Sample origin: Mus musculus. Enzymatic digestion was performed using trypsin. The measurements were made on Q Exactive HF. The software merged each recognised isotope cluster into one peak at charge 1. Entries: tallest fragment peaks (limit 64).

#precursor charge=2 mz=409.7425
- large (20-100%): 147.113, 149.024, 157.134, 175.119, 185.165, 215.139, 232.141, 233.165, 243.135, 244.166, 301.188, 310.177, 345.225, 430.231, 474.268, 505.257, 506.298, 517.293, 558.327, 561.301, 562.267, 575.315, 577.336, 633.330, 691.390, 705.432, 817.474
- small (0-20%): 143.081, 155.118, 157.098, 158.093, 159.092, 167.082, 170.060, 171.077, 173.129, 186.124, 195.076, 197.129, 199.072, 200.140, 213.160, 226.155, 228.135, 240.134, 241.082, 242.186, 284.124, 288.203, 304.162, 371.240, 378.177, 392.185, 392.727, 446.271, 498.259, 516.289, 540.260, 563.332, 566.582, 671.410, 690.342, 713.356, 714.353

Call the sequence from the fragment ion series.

The neutral mass is 817.470 Da for the 2+ precursor at m/z 409.7425.

y ions: C-terminus first, starting mass water plus a proton (19.018):
y1 147.113: +128.095 = K
y2 244.166: +97.053 = P
y 430.231: +186.065 = possibly W, or A + D, or E + G (order not shown)
y 558.327: +128.096 = K
y 671.410: +113.083 = L/I
Last y ion to MH+: 147.07 = F

The steps fix FLK{186.065}PK, where a mass stands for residues that they leave open. Mass does not tell L from I, so L stands for either.

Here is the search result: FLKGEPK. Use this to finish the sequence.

The gap of 186.065 is GE, calculated 186.064.
Peptide mass: 817.470 Da (calculated).

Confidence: confident
Peak identities: y1 147.11 | y2 244.17 | y4 430.23 | y5 558.33 | y6 671.41 | b5 575.32 | y2-18 226.16 | a2 233.17 | internal GEP 284.12